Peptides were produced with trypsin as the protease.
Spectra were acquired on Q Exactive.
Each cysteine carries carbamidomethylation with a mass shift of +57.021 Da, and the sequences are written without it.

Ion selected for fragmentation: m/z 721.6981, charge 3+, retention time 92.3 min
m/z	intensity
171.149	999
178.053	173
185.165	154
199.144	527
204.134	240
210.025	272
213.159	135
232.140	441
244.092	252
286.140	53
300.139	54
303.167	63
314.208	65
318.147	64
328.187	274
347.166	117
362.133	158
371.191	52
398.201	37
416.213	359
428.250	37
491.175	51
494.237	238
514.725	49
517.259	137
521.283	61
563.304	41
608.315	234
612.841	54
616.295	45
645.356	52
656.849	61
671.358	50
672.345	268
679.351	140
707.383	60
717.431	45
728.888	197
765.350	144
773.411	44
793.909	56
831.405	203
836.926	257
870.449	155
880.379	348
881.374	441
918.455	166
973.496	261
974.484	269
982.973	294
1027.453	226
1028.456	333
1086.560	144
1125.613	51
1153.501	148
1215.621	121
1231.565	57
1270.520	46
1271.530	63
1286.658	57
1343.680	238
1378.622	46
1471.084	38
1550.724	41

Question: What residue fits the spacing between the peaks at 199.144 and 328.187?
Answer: Difference 129.043, in line with glutamate (E) (residue mass 129.043).

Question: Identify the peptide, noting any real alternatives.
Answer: VVEYSELGAELAEQKTPDGK
Estimated probability: 99%
Could also be: none found

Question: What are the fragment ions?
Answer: a2 171.149; b2 199.144; y4 416.213; y18 2+ 982.973; b3 328.187; y13 2+ 672.345; y9 973.496; y16 2+ 836.926; y2 204.134; y13 1343.680; y11 2+ 608.315; y14 2+ 728.888; y17 2+ 918.455; y5 517.259; y11 1215.621; y12 1286.658; internal ELGA 371.191; y6 645.356; y7 773.411; y4-H2O 398.201

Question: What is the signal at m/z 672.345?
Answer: m/z 672.345: y13 2+, the last 13 residues (GAELAEQKTPDGK), charge 2+.

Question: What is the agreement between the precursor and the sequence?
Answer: The mass error is -0.8 ppm, as the calculated m/z is 721.6987.

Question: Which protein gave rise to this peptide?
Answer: Probable UDP-N-acetylglucosamine pyrophosphorylase (C36A4.4, Q18493), residues 302 to 321.